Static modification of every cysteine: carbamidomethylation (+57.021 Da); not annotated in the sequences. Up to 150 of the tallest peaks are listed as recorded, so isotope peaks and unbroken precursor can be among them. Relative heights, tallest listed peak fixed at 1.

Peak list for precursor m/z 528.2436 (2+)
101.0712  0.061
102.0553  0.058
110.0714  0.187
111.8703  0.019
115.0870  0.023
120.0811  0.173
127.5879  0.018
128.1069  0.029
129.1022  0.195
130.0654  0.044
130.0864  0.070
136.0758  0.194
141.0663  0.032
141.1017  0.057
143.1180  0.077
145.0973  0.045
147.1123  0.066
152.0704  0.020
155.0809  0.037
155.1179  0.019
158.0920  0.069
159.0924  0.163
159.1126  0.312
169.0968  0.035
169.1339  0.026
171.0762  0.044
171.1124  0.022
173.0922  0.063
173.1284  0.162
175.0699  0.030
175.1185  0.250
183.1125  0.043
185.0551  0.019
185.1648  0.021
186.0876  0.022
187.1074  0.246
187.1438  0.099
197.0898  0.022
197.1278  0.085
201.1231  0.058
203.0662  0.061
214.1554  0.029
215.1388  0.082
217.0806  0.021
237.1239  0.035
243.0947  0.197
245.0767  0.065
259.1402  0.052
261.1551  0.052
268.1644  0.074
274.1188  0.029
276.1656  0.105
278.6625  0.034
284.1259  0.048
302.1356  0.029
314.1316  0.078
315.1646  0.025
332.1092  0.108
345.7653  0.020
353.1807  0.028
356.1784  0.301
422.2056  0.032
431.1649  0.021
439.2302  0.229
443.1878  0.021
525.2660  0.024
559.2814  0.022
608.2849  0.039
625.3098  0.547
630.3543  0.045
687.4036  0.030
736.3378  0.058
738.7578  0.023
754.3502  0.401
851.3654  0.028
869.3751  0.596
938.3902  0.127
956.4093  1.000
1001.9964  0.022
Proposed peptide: VSDEWYTR (99%)
PTMs: none | Theoretical neutral mass: 1054.4720 Da | Precursor mass error: +0.6 ppm | Explained intensity: 62% | Cleavages seen: 7 of 7 | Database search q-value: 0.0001 | Measured neutral mass: 1054.473 Da | Order not fixed by the main ion series: none
Identified fragments:
- y1, 175.12
- y2, 276.17
- y3, 439.23
- y4, 625.31
- y5, 754.35
- y6, 869.38
- y7, 956.41
- b2, 187.11
- b3, 302.14
- y1-NH3, 158.09
- y2-NH3, 259.14
- y3-NH3, 422.21
- y4-NH3, 608.28
- y5-H2O, 736.34
- y6-H2O, 851.37
- y7-H2O, 938.39
- b2-H2O, 169.10
- b3-H2O, 284.13
- a2, 159.11
- internal SD-CO, 175.07
- internal SD-H2O, 185.06
- internal SD, 203.07
- internal DE-CO, 217.08
- internal DE, 245.08
- internal SDE, 332.11
- imm E, 102.06
- imm Y, 136.08
- imm W, 159.09

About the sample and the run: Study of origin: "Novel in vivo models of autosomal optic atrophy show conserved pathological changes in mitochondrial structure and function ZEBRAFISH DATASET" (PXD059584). Species of origin: Danio rerio. Recorded for this sample: material: larval heads. enzyme=trypsin. The peptides were measured on Q Exactive. Where isotope peaks gave a fragment's charge, it was converted to its singly charged m/z.